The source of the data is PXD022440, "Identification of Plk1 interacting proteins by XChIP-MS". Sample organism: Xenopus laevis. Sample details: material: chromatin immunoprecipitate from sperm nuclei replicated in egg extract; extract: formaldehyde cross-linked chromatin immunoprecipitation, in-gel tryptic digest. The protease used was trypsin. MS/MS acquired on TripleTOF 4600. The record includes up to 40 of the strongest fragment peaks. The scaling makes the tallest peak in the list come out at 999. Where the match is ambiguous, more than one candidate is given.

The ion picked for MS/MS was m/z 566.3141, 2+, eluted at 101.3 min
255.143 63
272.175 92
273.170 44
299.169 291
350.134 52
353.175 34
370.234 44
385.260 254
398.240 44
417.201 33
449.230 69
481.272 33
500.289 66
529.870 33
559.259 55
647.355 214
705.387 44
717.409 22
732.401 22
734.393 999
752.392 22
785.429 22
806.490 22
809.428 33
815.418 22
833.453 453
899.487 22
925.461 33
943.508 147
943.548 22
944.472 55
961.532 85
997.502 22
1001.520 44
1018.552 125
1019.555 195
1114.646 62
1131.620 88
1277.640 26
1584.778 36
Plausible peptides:
1. LGQVSFDLPR, probability 99%
Modified residues: none
Intensity explained: 73%
Bond coverage: 8 of 9
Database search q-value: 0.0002
Neutral mass: 1130.614 Da
Order not fixed by the main ion series: P9-R10
Fragment matches:
m/z 272.175: y2
m/z 385.260: y3
m/z 500.289: y4
m/z 647.355: y5
m/z 734.393: y6
m/z 833.453: y7
m/z 961.532: y8
m/z 481.272: y8^2+
m/z 1018.552: y9
m/z 299.169: b3
m/z 398.240: b4
m/z 255.143: y2-NH3
m/z 943.508: y8-H2O
m/z 944.472: y8-NH3
m/z 1001.520: y9-NH3